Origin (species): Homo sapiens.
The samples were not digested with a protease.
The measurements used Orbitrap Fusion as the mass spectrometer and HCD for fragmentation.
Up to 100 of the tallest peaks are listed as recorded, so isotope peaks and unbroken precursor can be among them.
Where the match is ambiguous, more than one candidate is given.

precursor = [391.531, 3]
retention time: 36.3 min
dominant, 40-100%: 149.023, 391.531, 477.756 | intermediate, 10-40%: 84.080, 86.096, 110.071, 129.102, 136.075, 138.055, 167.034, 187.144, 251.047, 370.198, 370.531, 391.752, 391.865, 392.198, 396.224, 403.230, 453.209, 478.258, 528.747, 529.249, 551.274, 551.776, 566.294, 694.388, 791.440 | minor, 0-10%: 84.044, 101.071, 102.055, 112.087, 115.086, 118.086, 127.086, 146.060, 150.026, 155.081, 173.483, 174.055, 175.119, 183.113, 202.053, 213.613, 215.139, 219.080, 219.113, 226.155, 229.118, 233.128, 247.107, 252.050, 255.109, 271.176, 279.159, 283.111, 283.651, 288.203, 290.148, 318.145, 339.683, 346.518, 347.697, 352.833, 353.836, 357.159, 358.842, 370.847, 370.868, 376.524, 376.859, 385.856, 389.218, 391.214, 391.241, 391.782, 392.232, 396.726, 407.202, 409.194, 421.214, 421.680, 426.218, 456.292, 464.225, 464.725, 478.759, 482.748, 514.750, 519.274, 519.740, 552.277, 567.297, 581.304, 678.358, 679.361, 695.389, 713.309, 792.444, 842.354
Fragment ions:
  391.531 prec^3
  477.756 y7^2
  370.198 prec-CH4SO^3
  391.865 prec^3 13C
  551.274 y8^2
  566.294 y4
  136.075 Y immonium
  478.258 y7^2 13C
  396.224 y6^2
  370.531 prec-CH4SO^3 13C
  791.440 y6
  694.388 y5
  392.198 prec^3 13C2
  551.776 y8^2 13C
  86.096 L/I immonium
  84.080 K-NH3 immonium
  403.230 y3
  288.203 y2
  219.080 b2
  155.081 b2-CH4SO
  478.759 y7^2 13C2
  396.726 y6^2 13C
  567.297 y4 13C
  792.444 y6 13C
  695.389 y5 13C
  385.856 prec-NH3^3
  519.274 y8-CH4SO^2
  347.697 y5^2
  552.277 y8^2 13C2
  112.087 R-NH3 immonium
  389.218 internal YPK
  370.868 prec-CH4SO^3 13C2
  318.145 b3-CH4SO
  271.176 y2-NH3
  283.651 y4^2
First choice: AM(+15.99)YPKYDRI (99%)
Formula: C53H81N13O15S
Monoisotopic mass: 1171.5696 Da
Bonds covered: 7 of 8
Source protein: DNA replication licensing factor MCM2 (MCM2, P49736)
Measured neutral mass: 1171.571 Da
Order taken from the database: R8-I9